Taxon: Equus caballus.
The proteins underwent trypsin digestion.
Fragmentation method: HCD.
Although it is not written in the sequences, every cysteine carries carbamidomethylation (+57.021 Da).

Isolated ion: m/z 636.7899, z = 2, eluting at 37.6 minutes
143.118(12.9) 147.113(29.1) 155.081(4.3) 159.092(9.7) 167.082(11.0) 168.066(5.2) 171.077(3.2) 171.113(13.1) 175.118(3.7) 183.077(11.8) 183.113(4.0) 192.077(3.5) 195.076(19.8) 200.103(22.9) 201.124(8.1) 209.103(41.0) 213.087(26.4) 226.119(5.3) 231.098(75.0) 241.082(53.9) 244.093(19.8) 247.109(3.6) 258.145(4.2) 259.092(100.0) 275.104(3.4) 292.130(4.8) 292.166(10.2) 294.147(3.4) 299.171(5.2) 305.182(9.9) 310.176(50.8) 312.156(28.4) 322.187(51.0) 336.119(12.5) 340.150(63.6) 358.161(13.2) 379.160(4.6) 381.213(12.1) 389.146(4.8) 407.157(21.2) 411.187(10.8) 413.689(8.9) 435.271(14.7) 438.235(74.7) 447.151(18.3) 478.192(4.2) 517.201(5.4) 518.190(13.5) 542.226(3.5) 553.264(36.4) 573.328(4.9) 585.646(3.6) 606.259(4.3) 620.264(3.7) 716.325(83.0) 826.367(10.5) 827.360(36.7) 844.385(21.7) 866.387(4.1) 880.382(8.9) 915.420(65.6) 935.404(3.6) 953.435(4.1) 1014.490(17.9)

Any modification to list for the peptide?
None to report.

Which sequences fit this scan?
EEVAQYDGAYK (99%)

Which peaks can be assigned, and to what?
b2 = 259.092, y6 = 716.325, a2 = 231.098, y4 = 438.235, y8 = 915.420, b3-H2O = 340.150, b2-H2O = 241.082, y2 = 310.176, y7-NH3 = 827.360, y5 = 553.264, y1 = 147.113, internal-AQ = 200.103, y7 = 844.385, internal-QYD = 407.157, internal-DGA = 244.093, y9 = 1014.490, b3 = 358.161, internal-VA = 171.113, internal-VA-CO = 143.118, internal-YDG = 336.119, y3 = 381.213, b4-H2O = 411.187, y7-H2O = 826.367, y2-H2O = 292.166, y7-H2O++ = 413.689, internal-VAQ = 299.171, internal-QY = 292.130, internal-AQYD = 478.192

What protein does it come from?
Pyruvate dehydrogenase E1 component subunit beta (PDHB, A0A9L0THY9), residues 56 to 66.

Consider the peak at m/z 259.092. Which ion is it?
The peak at m/z 259.092 is the ion b2, which here means the first 2 residues (EE), charge 1+.

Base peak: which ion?
What appears at m/z 259.092 is b2, namely the first 2 residues (EE), charge 1+.

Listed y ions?
y1, y2, y3, y4, y5, y6, y7, y8 and y9.